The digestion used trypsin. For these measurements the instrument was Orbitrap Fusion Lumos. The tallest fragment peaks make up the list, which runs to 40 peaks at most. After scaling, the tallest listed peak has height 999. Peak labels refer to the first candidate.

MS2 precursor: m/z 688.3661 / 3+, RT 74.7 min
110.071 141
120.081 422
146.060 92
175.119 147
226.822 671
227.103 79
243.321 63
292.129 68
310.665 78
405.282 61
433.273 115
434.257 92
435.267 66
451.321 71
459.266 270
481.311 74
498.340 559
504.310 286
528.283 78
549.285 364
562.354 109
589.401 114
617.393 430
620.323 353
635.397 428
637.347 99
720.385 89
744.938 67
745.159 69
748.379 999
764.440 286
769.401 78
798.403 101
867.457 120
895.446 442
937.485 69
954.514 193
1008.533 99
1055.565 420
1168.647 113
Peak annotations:
mz,ion
175.119,y(1)
498.340,y(4)
635.397,y(5)
764.440,y(6)
954.514,y(7)
1055.565,y(8)
528.283,y(8)²⁺
1168.647,y(9)
434.257,b(1)
549.285,b(2)
620.323,b(3)
748.379,b(4)
895.446,b(5)
1008.533,b(6)
481.311,y(4)-NH3
937.485,y(7)-NH3
720.385,a(4)
867.457,a(5)
292.129,internal TW(kyn)
110.071,imm. H
120.081,imm. F
Likeliest peptide: (tmtpro)-EDAQFITW(kyn)EHPLIR - 90%
Modified residues: a TMTpro tag on the N-terminus and oxidation to kynurenine on W8; Chemical formula: C88[13C]7H144N22[15N]2O27; Monoisotopic mass: 2062.0808 Da; Precursor mass error: -2.1 ppm; Matched intensity: 66%; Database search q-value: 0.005